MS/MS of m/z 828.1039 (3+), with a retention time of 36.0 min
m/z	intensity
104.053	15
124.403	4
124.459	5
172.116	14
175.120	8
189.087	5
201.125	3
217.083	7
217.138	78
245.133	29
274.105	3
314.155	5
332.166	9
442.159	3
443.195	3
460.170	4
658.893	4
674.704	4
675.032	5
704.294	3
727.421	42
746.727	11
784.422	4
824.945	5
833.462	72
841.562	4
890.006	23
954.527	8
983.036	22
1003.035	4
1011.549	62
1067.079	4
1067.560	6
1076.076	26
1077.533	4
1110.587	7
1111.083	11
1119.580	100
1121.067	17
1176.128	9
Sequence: MLSEGGEIPDHFGRDEVLVILR
Assignment confidence: high
Other contenders: none in contention
PTMs: none | Precursor mass error: +8.6 ppm | Explained intensity: 90% | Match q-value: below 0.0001 | Precursor neutral mass: 2481.290 Da
Fragment annotation:
104.053	15	Imm-M
124.403	4	unassigned
124.459	5	unassigned
172.116	14	unassigned
175.120	8	y(1)
189.087	5	int(SE-CO)
201.125	3	int(LS)
217.083	7	int(SE)
217.138	78	a(2)
245.133	29	b(2)
274.105	3	int(SEG)
314.155	5	b(3)-H2O
332.166	9	b(3)
442.159	3	unassigned
443.195	3	b(4)-H2O
460.170	4	unassigned
658.893	4	y(11)^2
674.704	4	unassigned
675.032	5	unassigned
704.294	3	b(7)
727.421	42	y(12)^2
746.727	11	y(20)^3
784.422	4	y(21)^3
824.945	5	y(14)-NH3^2
833.462	72	y(14)^2
841.562	4	y(7)
890.006	23	y(15)^2
954.527	8	y(16)^2
983.036	22	y(17)^2
1003.035	4	y(18)-NH3^2
1011.549	62	y(18)^2
1067.079	4	unassigned
1067.560	6	y(19)-NH3^2
1076.076	26	y(19)^2
1077.533	4	unassigned
1110.587	7	y(20)-H2O^2
1111.083	11	y(20)-NH3^2
1119.580	100	y(20)^2
1121.067	17	unassigned
1176.128	9	y(21)^2

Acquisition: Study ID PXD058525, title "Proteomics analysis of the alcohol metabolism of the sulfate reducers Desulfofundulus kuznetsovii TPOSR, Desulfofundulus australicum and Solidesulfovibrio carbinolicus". Recorded for this sample: material: cells; genotype: wild type; treatment: electron donor: methanol; dose: 20 mM; medium: sulfate basal medium with cobalt and vitamin B12; time: mid-exponential phase. Proteins were cut into peptides with trypsin. For these measurements the instrument was Orbitrap Exploris 480 and fragmentation was done by HCD.